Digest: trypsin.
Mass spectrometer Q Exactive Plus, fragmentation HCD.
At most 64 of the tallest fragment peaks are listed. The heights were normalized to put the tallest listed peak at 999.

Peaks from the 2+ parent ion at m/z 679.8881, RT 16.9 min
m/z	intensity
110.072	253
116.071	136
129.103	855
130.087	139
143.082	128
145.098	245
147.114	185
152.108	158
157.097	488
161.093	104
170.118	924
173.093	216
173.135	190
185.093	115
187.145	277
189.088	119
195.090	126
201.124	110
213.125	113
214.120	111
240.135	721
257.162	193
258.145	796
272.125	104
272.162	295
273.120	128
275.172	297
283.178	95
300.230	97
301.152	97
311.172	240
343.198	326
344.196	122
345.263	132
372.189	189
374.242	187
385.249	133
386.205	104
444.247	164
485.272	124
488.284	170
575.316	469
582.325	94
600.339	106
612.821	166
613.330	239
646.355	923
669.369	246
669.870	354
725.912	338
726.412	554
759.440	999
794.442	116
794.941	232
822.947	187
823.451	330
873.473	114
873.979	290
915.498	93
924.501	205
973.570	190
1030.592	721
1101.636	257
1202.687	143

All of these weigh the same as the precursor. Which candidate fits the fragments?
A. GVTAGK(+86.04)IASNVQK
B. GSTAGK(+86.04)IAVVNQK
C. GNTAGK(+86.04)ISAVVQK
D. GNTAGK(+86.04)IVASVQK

Option A.

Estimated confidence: 90%
Matched peaks:
759.440 → y7
646.355 → y6
129.103 → a2
258.145 → b3
240.135 → b3-H2O
1030.592 → y9
157.097 → b2
575.316 → y5
343.198 → int. AGK(+86.04)
275.172 → y2
272.162 → int. GK(+86.04)
1101.636 → y10
145.098 → int. TA-CO
311.172 → b4-H2O
173.093 → int. TA
257.162 → y2-H2O
973.570 → y8
372.189 → int. ASNV
374.242 → y3
147.114 → y1
488.284 → y4
444.247 → int. TAGK(+86.04)
1202.687 → y11
130.087 → y1-NH3
385.249 → int. GK(+86.04)I
273.120 → int. ASN
214.120 → int. NV
201.124 → int. VT
600.339 → b6
386.205 → b5
301.152 → int. SNV
582.325 → b6-H2O